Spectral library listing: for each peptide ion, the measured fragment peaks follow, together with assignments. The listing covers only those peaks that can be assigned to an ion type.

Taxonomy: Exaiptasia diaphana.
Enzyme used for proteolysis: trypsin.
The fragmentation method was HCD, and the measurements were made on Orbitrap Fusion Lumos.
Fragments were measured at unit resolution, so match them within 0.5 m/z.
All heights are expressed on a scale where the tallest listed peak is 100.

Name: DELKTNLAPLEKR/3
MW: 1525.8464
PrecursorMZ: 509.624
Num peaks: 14
157.11 83 y1-H2O
175.06 23 y1
245.05 15 b2
321.83 42 y5++
351.23 15 b6++
414.17 12 y3-H2O or y7++
491.96 17 b9++
545.25 18 y4
570.21 12 b5-NH3
642.31 100 y5
643.25 33 y5 M+1
701.25 51 b6
702.29 17 b6 M+1
814.34 23 b7
Chance of being right: 0.98